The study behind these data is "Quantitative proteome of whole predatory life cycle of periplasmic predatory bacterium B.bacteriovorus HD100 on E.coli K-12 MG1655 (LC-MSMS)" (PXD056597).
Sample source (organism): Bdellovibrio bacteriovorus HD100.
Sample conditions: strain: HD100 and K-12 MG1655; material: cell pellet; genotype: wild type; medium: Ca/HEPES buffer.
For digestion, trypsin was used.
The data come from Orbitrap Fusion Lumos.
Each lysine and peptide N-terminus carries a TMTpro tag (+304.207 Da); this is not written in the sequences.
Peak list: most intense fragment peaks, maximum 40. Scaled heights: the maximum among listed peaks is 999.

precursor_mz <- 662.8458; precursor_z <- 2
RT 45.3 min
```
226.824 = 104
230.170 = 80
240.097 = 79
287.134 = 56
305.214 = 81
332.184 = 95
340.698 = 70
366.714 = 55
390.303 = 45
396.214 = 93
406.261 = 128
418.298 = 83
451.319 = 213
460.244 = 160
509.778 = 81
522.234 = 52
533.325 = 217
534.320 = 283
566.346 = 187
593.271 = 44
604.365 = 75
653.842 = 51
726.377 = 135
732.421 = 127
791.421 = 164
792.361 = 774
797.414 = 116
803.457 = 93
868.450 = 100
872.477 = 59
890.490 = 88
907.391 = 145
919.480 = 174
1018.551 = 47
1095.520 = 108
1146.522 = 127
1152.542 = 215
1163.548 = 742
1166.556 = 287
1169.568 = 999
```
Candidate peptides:
#1 LDAQASMER, probability 0.99
Error: -0.5 ppm
Explained intensity: 29%
Bond coverage: 6 of 8
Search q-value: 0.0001
Protein match: Glycerol-3-phosphate dehydrogenase (glpD, Q6MR87)
Location: 141-149
Observed mass: 1323.677 Da
Fragment assignments: y2-NH3 287.134, cleaved tag 305.214, a1 390.303, b1 418.298, y4 522.234, b2 533.325, y5 593.271, b3 604.365, precursor-H2O++ 653.842, b4 732.421, y7 792.361, b5 803.457, b6-H2O 872.477, b6 890.490, y8 907.391